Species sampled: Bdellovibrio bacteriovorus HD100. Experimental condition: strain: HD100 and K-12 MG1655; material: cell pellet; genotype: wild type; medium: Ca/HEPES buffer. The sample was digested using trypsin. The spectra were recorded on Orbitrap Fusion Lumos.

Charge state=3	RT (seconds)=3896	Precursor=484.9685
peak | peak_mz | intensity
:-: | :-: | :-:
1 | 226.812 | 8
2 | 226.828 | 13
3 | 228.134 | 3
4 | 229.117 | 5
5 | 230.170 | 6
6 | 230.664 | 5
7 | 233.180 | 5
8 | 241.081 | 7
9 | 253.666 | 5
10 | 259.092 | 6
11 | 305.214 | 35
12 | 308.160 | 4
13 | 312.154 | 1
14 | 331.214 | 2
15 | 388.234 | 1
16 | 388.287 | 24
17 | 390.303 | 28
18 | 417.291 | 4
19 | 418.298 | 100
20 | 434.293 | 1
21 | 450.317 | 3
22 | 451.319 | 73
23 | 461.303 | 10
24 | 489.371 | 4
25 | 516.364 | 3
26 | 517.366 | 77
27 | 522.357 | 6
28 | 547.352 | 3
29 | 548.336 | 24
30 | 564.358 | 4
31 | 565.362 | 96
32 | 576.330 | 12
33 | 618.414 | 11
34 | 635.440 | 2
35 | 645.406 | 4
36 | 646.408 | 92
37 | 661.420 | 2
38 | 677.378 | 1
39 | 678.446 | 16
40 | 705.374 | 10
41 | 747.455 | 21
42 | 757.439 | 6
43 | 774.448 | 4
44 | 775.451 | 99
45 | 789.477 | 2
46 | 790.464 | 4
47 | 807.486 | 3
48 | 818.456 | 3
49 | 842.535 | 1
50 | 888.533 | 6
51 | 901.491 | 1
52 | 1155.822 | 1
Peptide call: [+304.2071]-IVEELNK[+304.2071] (0.99)
Modified residues: a TMTpro tag on the N-terminus and a TMTpro tag on K7; Chemical formula: C53[13C]14H115N11[15N]4O19; Monoisotopic mass: 1451.8845 Da; Mass error: -0.6 ppm; From protein: Tail-specific protease (prc, Q6MP94)
Peaks accounted for: 418.298 [b1], 775.451 [b4], 565.362 [y2], 646.408 [b3], 517.366 [b2], 451.319 [y1], 305.214 [intact tag], 390.303 [a1], 548.336 [y2-17], 747.455 [a4], 678.446 [y3], 618.414 [a3], 241.081 [int EE-18], 259.092 [int EE], 757.439 [b4-18], 888.533 [b5], 229.117 [int VE], 489.371 [a2], 790.464 [y4-17], 547.352 [y2-18], 807.486 [y4], 228.134 [int LN], 661.420 [y3-17], 789.477 [y4-18], 331.214 [y3-17^2+], 434.293 [y1-17]
Looks chimeric with: [+304.2071]-EAAEILAK[+304.2071] (3+, m/z 484.97): 522.357 [y2], 576.330 [b3], 635.440 [y3], 705.374 [b4], 818.456 [b5]